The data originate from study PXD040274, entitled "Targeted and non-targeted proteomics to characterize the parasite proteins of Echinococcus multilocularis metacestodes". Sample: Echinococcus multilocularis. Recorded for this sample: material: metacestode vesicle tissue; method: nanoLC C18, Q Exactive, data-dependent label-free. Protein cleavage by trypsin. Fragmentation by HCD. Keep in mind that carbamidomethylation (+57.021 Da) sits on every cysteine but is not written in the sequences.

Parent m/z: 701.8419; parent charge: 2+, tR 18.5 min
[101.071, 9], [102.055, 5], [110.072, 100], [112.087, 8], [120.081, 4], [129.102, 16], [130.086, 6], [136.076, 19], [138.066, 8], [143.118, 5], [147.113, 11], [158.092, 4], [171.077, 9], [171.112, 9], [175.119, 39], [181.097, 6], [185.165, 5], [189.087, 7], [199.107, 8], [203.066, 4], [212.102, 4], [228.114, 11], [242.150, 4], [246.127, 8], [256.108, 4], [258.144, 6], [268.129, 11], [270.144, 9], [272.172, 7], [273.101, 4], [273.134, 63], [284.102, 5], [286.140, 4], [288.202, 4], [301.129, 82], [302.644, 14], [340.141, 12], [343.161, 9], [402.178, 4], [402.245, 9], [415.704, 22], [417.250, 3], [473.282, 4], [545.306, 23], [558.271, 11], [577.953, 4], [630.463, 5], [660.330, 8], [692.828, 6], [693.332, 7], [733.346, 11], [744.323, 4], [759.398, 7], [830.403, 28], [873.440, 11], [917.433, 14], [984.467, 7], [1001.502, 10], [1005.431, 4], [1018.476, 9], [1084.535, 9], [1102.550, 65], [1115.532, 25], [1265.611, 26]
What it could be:
* HYTQNVDQLER [0.99]
Modified residues: none; Chemical formula: C59H91N19O21; Theoretical neutral mass: 1401.6637 Da; Mass error: +4.0 ppm; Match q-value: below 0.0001; Species: Echinococcus multilocularis; Measured neutral mass: 1401.669 Da; Order not shown by the fragments: L9-E10
Assignments:
mz,ion
175.119,y(1)
417.250,y(3)
545.306,y(4)
660.330,y(5)
759.398,y(6)
873.440,y(7)
1001.502,y(8)
1102.550,y(9)
1265.611,y(10)
301.129,b(2)
402.178,b(3)
158.092,y(1)-NH3
984.467,y(8)-NH3
1084.535,y(9)-H2O
273.134,a(2)
692.828,precursor-H2O²⁺
693.332,precursor-NH3²⁺
242.150,int(QL)
343.161,int(VDQ)
101.071,imm. Q
102.055,imm. E
110.072,imm. H
112.087,imm. R-NH3
136.076,imm. Y